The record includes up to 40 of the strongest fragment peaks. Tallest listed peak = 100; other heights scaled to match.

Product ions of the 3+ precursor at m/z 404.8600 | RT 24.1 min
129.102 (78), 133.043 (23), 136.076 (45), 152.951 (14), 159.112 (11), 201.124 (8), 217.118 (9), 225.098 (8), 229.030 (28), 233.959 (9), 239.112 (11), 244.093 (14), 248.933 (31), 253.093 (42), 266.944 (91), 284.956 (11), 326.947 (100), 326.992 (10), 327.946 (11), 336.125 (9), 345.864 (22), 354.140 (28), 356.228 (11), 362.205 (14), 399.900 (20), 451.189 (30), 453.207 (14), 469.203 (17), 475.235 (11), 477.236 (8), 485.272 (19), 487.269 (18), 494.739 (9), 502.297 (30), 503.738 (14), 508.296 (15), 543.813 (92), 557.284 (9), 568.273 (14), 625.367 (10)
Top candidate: KLNEC[+57.0215]VDHTP
Assignment confidence: 0.90
Mods: carbamidomethylation on C5 | Chemical formula: C50H81N15O18S | Monoisotopic mass: 1211.5605 Da | Matched intensity: 13% | From protein: Glutathione S-transferase omega-1 (GSTO1, P78417) | Position in protein: 188-197 | Order taken from the database: K1-N3, D7-H8, T9-P10
Fragment assignments: y2+ 217.12; y4+ 469.20; y5+ 568.27; b3+ 356.23; b4+ 485.27; y4-H2O+ 451.19; imm. C(cam) 133.04

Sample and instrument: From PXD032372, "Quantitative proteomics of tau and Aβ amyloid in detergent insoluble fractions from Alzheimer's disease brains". Species of origin: Homo sapiens. Conditions of this sample: material: frontal cortex; clinical group: Alzheimer's disease. Enzyme: Lys-N. Instrument used: Orbitrap Eclipse. Fragmentation used: HCD.